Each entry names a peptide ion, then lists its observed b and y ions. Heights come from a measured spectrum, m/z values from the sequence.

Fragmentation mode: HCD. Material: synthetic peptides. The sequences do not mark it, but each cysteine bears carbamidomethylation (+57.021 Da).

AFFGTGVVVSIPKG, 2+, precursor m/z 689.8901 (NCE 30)
204.134	11	y2
219.113	50	b2
301.187	100	y3
366.181	4	b3
414.271	10	y4
423.203	5	b4
501.303	21	y5
524.250	3	b5
580.837	3	y12^2
600.372	19	y6
680.340	6	b7
699.440	28	y7
779.409	4	b8
798.508	8	y8
855.530	27	y9
956.578	14	y10
1013.599	44	y11
1160.667	29	y12

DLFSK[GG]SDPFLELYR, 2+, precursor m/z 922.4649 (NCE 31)
175.119	12	y1
229.118	21	b2
338.182	11	y2
376.187	13	b3
451.266	17	y3
463.219	7	b4
580.309	16	y4
691.359	10	y10^2
693.393	5	y5
734.875	15	y11^2
808.409	23	y12^2
907.416	9	b7
937.514	100	y7
1052.541	26	y8
1139.573	74	y9
1381.711	10	y10
1468.743	13	y11

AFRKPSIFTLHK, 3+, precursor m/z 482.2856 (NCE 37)
147.113	60	y1
219.113	18	b2
252.158	3	b4^2
284.172	100	y2
300.684	15	b5^2
323.190	6	y5^2
344.200	21	b6^2
375.214	44	b3
397.256	23	y3
400.742	6	b7^2
474.277	5	b8^2
498.303	31	y4
503.309	82	b4
524.801	7	b9^2
581.343	6	b10^2
600.362	8	b5
645.372	57	y5
649.872	3	b11^2
687.394	16	b6
758.456	8	y6
800.478	12	b7
845.488	6	y7
942.541	3	y8
947.546	3	b8
1048.594	7	b9
1161.678	7	b10

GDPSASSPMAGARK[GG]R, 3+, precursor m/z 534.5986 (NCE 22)
173.056	20	b2
428.178	20	b5
500.777	10	y8^2
544.293	20	y9^2
587.809	100	y10^2
623.328	70	y11^2
666.844	90	y12^2
715.370	100	y13^2

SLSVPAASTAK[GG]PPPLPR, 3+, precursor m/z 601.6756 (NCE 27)
175.119	2	y1
201.123	26	b2
272.172	4	y2
288.155	13	b3
290.184	3	y5^2
338.711	12	y6^2
387.224	1	b4
459.780	3	y7^2
482.309	3	y4
579.361	10	y5
589.338	3	y10^2
624.857	3	y11^2
660.375	2	y12^2
676.414	100	y6
708.902	97	y13^2
713.383	2	b8
758.436	6	y14^2
801.952	13	y15^2
918.552	8	y7
989.589	6	y8
1090.637	5	y9
1127.605	1	b11
1177.669	6	y10
1248.706	2	y11
1416.796	2	y13

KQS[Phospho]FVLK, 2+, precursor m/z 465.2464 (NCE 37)
147.113	100	y1
257.161	28	b2
260.197	57	y2
359.265	11	y3
424.159	3	b3
506.334	7	y4
670.296	4	b5

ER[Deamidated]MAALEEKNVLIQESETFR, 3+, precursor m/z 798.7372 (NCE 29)
175.119	7	y1
287.135	20	b2
322.187	5	y2
418.175	10	b3
423.235	13	y3
448.709	4	y7^2
489.213	3	b4
505.251	5	y8^2
530.261	1	b9^2
552.278	8	y4
560.250	3	b5
587.282	7	b10^2
636.816	8	b11^2
639.310	42	y5
668.349	1	y11^2
673.334	1	b6
693.358	3	b12^2
732.396	9	y12^2
768.352	55	y6
796.918	11	y13^2
802.376	1	b7
861.439	13	y14^2
896.411	100	y7
917.981	26	y15^2
931.419	1	b8
953.499	31	y16^2
986.488	6	b17^2
989.018	36	y17^2
1009.495	77	y8
1054.538	52	y18^2
1059.514	1	b9
1122.579	45	y9
1173.557	3	b10
1221.647	10	y10
1272.625	3	b11
1335.690	16	y11
1385.709	1	b12
1463.785	4	y12
1592.828	3	y13